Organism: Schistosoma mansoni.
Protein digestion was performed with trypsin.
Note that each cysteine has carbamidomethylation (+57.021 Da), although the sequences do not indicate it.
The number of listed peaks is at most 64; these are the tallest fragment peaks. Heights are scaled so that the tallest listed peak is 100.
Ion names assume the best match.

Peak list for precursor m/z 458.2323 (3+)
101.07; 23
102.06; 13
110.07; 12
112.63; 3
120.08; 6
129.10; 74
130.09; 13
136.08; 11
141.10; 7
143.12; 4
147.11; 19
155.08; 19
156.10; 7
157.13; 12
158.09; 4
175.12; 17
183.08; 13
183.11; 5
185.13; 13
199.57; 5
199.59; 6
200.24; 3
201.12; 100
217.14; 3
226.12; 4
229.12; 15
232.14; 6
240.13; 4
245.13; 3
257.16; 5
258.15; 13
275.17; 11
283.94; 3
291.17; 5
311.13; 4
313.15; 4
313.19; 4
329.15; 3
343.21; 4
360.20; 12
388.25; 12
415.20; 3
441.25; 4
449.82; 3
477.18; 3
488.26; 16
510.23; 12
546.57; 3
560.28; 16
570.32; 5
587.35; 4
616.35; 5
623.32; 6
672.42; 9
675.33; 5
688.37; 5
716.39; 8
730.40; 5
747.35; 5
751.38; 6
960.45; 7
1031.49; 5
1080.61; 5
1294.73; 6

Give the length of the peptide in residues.
Its length is 12 residues.

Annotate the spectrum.
101.07 = imm. Q, 158.09 = y1-17, 175.12 = y1, 201.12 = a2, 229.12 = b2, 232.14 = y2, 360.20 = y3, 488.26 = y4, 616.35 = y5, 730.40 = y6, 960.45 = y8, 1031.49 = y9

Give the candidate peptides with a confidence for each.
DIIADDNKQQGR
How sure: confident
Other candidates: none found

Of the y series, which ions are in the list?
y1, y2, y3, y4, y5, y6, y8 and y9.

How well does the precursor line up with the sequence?
Theory gives m/z 458.2320; the error is then +0.6 ppm.